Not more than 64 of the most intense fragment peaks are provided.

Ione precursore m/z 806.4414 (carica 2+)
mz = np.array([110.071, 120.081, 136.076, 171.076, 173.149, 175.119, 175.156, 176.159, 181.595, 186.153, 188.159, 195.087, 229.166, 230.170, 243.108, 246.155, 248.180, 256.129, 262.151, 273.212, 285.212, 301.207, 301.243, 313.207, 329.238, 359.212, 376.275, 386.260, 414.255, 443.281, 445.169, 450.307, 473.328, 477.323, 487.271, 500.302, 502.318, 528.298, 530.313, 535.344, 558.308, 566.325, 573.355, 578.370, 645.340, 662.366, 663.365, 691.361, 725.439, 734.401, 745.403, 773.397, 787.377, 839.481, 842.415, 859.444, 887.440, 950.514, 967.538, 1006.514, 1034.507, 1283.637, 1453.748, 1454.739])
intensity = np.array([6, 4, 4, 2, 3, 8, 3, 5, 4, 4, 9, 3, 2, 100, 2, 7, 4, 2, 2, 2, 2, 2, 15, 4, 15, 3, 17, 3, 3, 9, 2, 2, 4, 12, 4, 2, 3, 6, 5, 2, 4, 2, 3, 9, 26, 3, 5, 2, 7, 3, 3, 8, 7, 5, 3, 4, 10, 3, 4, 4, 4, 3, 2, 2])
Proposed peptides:
1. [TMT6plex]-VNSDQNFTTK[TMT6plex]	very strong, 99%
Modified residues: a TMT 6/10/11-plex tag on the N-terminus and a TMT 6/10/11-plex tag on K10
Formula: C64[13C]8H116N16[15N]2O23
Precursor error: +0.8 ppm
Intensity explained: 65%
Bond coverage: 9 of 9
Neutral mass: 1610.868 Da
Annotated peaks:
ion	m/z
immonium F	120.081
whole tag	230.170
a1+	301.243
b1+	329.238
y1+	376.275
b2+	443.281
int(NSDQ)	445.169
y2+	477.323
a3+	502.318
b3+	530.313
y3+	578.370
b4+	645.340
y4+	725.439
a5+	745.403
b5+	773.397
y5+	839.481
a6+	859.444
b6+	887.440
y6-NH3+	950.514
y6+	967.538
a7+	1006.514
b7+	1034.507
y9+	1283.637

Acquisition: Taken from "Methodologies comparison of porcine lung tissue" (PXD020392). Organism(s): Sus scrofa domesticus. The sample: material: lung tissue; tmt mix: control and hydrogen sulfide inhalation lung samples; fraction: fraction 4. Peptides were generated by digestion with trypsin. Instrument: Orbitrap Fusion Lumos; fragmentation: HCD.